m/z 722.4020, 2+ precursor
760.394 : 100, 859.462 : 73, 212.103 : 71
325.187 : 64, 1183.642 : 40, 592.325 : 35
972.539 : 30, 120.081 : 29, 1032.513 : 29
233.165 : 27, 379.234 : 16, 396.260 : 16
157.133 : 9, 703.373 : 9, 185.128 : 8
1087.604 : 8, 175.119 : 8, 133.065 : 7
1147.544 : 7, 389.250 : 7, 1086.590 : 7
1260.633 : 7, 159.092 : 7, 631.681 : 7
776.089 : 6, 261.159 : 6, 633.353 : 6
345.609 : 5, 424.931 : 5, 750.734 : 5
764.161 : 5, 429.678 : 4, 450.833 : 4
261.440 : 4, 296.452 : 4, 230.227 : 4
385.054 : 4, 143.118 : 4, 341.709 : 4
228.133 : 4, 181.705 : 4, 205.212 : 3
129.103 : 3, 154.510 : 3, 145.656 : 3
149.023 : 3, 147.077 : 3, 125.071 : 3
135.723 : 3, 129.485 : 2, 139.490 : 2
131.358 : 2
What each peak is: F immonium 120.081, y1 175.119, int. PN 212.103, int. NL 228.133, a2 233.165, b2 261.159, int. PNL 325.187, y3 389.250, y11 2+ 592.325, y6 703.373, y7 760.394, y8 859.462, y9 972.539, y10 1086.590, y11 1183.642
First choice: LFPNLVGAQDLTR
Chance of being right: 0.99
Runners-up: -
Modified residues: none
Formula: C65H106N18O19
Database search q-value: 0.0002
Protein's organism: Candidatus Thiodictyon
Observed mass: 1442.789 Da
Stretches of unproven order: L1-F2, A8-D10, L11-T12

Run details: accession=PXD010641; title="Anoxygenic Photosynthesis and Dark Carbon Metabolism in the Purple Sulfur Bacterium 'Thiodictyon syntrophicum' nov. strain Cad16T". The sample was sourced from Candidatus Thiodictyon syntrophicum str. Cad16. Recorded for this sample: strain: Cad16T; genome: GCA_002813775.1; material: cells from in situ dialysis bag culture; medium: autotrophic Pfennig's medium II; setting: Lake Cadagno chemocline, in situ. Protein digestion was performed with trypsin. Fragmentation by HCD; spectra measured on Q Exactive.